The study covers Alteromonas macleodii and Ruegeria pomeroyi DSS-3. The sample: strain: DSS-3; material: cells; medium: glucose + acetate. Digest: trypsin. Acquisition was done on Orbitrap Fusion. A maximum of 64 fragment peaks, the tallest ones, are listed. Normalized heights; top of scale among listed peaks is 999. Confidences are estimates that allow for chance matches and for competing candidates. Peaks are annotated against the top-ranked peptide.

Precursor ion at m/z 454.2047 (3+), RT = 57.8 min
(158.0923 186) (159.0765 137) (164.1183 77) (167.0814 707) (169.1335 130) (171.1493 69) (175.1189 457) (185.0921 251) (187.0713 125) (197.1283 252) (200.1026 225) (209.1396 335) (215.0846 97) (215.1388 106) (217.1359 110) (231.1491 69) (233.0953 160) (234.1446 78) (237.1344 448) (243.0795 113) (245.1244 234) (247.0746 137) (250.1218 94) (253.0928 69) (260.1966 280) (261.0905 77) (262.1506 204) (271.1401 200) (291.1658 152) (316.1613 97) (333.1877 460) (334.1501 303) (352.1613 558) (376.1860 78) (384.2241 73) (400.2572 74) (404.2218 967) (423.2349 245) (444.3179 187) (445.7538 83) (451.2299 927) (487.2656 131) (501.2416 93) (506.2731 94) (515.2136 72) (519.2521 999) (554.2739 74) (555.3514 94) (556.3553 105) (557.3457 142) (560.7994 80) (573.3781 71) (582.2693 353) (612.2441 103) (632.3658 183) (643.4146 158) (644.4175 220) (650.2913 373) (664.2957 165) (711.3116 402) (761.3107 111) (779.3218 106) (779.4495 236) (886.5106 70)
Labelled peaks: y1 +R = 175.1189, y2 +S = 262.1506, y3 +A = 333.1877, y4 +A = 404.2218, y5 +D = 519.2521, y6 +M = 650.2913, b2 +HV = 237.1344, b3 +D = 352.1613, b4 +V = 451.2299, b5 +M = 582.2693, b6 +E = 711.3116, y1-NH3 = 158.0923, y2-NH3 = 245.1244, y3-NH3 = 316.1613, y5-H2O = 501.2416, b3-H2O = 334.1501, a2 = 209.1396, a4 = 423.2349, a5 = 554.2739, AS internal = 159.0765, DA internal = 187.0713, ME-CO internal = 233.0953, ME-H2O internal = 243.0795, MD internal = 247.0746, ME internal = 261.0905
Assignment: HVDVMEMDAASR - confident
Chemical formula: C54H89N17O20S2; Explained intensity: 60%; Species: Ruegeria pomeroyi; Neutral mass: 1359.592 Da